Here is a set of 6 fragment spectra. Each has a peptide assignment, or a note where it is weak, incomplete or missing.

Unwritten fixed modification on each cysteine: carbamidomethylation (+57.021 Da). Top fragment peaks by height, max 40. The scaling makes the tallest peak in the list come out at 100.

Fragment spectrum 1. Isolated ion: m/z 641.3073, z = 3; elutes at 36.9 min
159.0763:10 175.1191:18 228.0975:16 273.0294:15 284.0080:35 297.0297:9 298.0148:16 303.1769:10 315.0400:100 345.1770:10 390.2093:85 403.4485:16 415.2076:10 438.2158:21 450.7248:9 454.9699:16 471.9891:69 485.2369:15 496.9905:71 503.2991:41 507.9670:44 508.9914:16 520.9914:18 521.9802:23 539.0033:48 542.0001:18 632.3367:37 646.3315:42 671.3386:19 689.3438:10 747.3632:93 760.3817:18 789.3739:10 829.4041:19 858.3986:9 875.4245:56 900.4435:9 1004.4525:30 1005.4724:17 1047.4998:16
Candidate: TGSVGTSVASAEQDELSQR
Probability: 0.99
Competing matches: none found
Fragment annotation: 159.0763 = b2 | 175.1191 = y1 | 228.0975 = b3-18 | 303.1769 = y2 | 345.1770 = b4 | 390.2093 = y3 | 438.2158 = y7^2 | 485.2369 = b6-18 | 503.2991 = y4 | 632.3367 = y5 | 671.3386 = b8-18 | 689.3438 = b8 | 747.3632 = y6 | 760.3817 = b9 | 789.3739 = y15^2 | 829.4041 = b10-18 | 858.3986 = y7-17 | 875.4245 = y7 | 900.4435 = b11-18 | 1004.4525 = y8 | 1047.4998 = b12

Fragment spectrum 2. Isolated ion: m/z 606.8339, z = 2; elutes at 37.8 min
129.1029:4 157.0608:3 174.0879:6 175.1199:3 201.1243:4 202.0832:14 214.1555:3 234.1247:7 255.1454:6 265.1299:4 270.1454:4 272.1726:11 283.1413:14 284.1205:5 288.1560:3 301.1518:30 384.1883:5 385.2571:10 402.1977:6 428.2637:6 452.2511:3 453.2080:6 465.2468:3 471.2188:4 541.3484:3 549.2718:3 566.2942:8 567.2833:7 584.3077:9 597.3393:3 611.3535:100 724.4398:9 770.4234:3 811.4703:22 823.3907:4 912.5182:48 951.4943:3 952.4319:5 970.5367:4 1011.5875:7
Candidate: NSVTSIPEIPR
Probability: 0.99
Competing matches: none found
Fragment annotation: 174.0879 = a2 | 175.1199 = y1 | 201.1243 = internal-VT | 202.0832 = b2 | 255.1454 = y2-17 | 270.1454 = internal-SVT-18 | 272.1726 = y2 | 283.1413 = b3-18 | 288.1560 = internal-SVT | 301.1518 = b3 | 384.1883 = b4-18 | 385.2571 = y3 | 402.1977 = b4 | 471.2188 = b5-18 | 584.3077 = b6-18 | 611.3535 = y5 | 724.4398 = y6 | 811.4703 = y7 | 912.5182 = y8 | 1011.5875 = y9

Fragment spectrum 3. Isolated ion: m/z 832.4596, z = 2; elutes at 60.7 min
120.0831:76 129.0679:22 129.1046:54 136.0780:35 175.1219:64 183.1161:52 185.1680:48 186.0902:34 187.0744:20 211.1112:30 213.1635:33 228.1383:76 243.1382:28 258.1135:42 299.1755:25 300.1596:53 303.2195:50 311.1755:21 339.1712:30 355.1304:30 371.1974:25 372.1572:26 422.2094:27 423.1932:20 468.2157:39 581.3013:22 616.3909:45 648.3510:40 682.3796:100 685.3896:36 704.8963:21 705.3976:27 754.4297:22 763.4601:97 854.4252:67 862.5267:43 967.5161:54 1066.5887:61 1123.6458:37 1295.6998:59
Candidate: [Carbamyl]-IVIGDGGFVFALEKR
Probability: 0.90
Competing matches: none found
Fragment annotation: 120.0831 = immonium F | 129.1046 = a1 | 175.1219 = y1 | 303.2195 = y2 | 616.3909 = y5 | 648.3510 = y12^2 | 704.8963 = y13^2 | 705.3976 = y13^2 isotope | 754.4297 = y14^2 | 763.4601 = y6 | 862.5267 = y7 | 1123.6458 = y10 | 1295.6998 = y12

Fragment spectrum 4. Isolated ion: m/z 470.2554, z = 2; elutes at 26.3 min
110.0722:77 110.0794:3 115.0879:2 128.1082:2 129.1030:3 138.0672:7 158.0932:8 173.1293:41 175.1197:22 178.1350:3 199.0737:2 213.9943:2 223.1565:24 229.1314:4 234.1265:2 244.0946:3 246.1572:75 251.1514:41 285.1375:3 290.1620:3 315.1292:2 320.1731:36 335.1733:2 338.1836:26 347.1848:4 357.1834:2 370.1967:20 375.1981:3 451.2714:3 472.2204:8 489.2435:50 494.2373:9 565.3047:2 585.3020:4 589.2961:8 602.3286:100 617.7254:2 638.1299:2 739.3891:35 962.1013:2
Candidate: SLHLNEAR
Probability: 0.99
Competing matches: none found
Fragment annotation: 110.0722 = immonium H | 158.0932 = y1-17 | 173.1293 = a2 | 175.1197 = y1 | 223.1565 = internal-LH-28 | 229.1314 = y2-17 | 244.0946 = internal-NE | 246.1572 = y2 | 251.1514 = internal-LH | 315.1292 = internal-NEA | 320.1731 = b3-18 | 338.1836 = b3 | 370.1967 = y6^2 | 375.1981 = y3 | 451.2714 = b4 | 472.2204 = y4-17 | 489.2435 = y4 | 494.2373 = internal-HLNE | 585.3020 = y5-17 | 602.3286 = y5 | 739.3891 = y6

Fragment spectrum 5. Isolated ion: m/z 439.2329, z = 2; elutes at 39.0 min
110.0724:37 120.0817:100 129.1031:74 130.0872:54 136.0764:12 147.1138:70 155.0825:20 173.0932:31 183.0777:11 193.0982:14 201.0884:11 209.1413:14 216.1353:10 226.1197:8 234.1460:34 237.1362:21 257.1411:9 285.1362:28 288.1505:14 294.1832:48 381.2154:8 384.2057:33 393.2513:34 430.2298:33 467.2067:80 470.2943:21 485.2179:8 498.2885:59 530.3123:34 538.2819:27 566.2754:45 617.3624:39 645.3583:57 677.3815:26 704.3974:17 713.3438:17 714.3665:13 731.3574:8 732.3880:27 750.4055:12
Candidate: EAFHVFK
Probability: 0.99
Competing matches: none found
Fragment annotation: 110.0724 = immonium H | 120.0817 = immonium F | 129.1031 = y1-18 | 130.0872 = y1-17 | 147.1138 = y1 | 173.0932 = a2 | 183.0777 = b2-18 | 201.0884 = b2 | 209.1413 = internal-HV-28 | 237.1362 = internal-HV | 257.1411 = internal-FH-28 | 285.1362 = internal-FH | 294.1832 = y2 | 384.2057 = internal-FHV | 393.2513 = y3 | 430.2298 = p-18^2 | 467.2067 = b4-18 | 485.2179 = b4 | 530.3123 = y4 | 566.2754 = b5-18 | 677.3815 = y5 | 713.3438 = b6-18 | 731.3574 = b6

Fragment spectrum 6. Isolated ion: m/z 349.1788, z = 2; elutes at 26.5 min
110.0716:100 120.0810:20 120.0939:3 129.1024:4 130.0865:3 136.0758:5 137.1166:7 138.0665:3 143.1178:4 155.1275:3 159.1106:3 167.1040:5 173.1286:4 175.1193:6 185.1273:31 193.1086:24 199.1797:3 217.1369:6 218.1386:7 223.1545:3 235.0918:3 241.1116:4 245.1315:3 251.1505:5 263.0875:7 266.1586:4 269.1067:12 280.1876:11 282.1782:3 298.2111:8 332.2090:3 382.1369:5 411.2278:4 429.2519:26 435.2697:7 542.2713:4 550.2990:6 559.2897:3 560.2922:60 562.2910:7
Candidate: HMPGAGK
Probability: 0.60
Competing matches: none found
Fragment annotation: 110.0716 = immonium H | 129.1024 = y1-18 | 130.0865 = y1-17 | 241.1116 = a2 | 269.1067 = b2 | 429.2519 = y5 | 560.2922 = y6

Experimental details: The material is from Homo sapiens. Peptides were fragmented with HCD.